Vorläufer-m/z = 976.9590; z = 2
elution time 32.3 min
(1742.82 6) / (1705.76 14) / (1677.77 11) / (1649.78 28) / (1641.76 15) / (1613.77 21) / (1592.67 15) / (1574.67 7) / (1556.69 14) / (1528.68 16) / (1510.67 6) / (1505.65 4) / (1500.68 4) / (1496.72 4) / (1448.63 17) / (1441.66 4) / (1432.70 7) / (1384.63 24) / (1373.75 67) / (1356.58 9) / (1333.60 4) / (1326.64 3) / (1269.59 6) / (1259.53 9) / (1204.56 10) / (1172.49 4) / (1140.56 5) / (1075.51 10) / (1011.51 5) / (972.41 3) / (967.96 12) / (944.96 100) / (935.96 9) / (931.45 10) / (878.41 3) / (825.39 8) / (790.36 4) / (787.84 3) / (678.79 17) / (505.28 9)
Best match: M(ox)RPPEYWVEEDGSITK - secure
Modifications: oxidation on M1
Calculated monoisotopic mass: 1951.8986 Da
Precursor mass error: +2.5 ppm
Share of listed intensity explained: 63%
Cleavages seen: 10 of 15
Neutral mass: 1951.903 Da
Order not shown by the fragments: M1-R2, P3-E5, W7-V8, T15-K16
Assignments:
ion	m/z
y8	878.41
y11	1326.64
y14	1649.78
y14^2	825.39
b6	790.36
b8	1075.51
b9	1204.56
b10	1333.60
b11	1448.63
b12	1505.65
b13	1592.67
b14	1705.76
b8-64	1011.51
b9-64	1140.56
b10-64	1269.59
b11-64	1384.63
b12-64	1441.66
b13-64	1528.68
b13-18	1574.67
b13-18^2	787.84
b14-64	1641.76
b15-64	1742.82
a14	1677.77
parent-64^2	944.96
parent-18^2	967.96

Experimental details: The sample was prepared from Arabidopsis thaliana. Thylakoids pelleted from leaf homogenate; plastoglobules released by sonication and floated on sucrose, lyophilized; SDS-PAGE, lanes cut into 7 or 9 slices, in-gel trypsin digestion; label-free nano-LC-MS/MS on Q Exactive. Conditions of this sample: strain: Col-0; time: 2.5 weeks growth; medium: soil, 16 hour photoperiod. The proteins had been digested by trypsin. Instrument for these spectra: Q Exactive.